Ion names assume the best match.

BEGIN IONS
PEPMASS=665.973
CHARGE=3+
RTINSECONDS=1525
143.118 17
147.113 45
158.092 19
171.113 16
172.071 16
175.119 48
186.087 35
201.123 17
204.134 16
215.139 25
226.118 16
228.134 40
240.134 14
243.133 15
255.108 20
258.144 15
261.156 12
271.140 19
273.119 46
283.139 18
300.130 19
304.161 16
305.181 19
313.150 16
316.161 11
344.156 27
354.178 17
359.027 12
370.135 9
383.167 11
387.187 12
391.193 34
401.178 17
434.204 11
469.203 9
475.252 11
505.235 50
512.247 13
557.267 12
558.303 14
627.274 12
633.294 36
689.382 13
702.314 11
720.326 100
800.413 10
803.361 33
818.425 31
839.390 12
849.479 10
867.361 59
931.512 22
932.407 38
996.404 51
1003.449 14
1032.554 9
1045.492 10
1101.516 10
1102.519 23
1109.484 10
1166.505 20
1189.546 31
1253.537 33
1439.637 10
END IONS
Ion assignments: 175.119: y1 | 304.161: y2 | 391.193: y3 | 505.235: y4 | 633.294: y5 | 720.326: y6 | 867.361: y7 | 996.404: y8 | 1109.484: y9 | 1166.505: y10 | 1253.537: y11 | 627.274: y11^2 | 1439.637: y13 | 273.119: b3 | 344.156: b4 | 401.178: b5 | 557.267: b7 | 158.092: y1-17 | 702.314: y6-18 | 803.361: y7-64 | 932.407: y8-64 | 1045.492: y9-64 | 1189.546: y11-64 | 255.108: b3-18 | 383.167: b5-18 | 316.161: a4 | 143.118: GL-28 internal | 171.113: GL internal | 186.087: NA internal | 215.139: LE-28 internal | 240.134: SGL-18 internal | 243.133: LE internal | 258.144: SGL internal | 300.130: NAGG internal | 387.187: SGLE internal
Candidates, best first:
- ASNAGGVSVSGLEM[Oxidation]SQNSER [0.99]
Molecular formula: C77H130N26O34S
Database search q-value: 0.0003
Precursor neutral mass: 1994.897 Da
Residues whose order the peaks leave open: A1-N3, G6-V7, S8-V9

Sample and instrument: The digesting enzyme was trypsin. Instrument of acquisition: Q Exactive HF.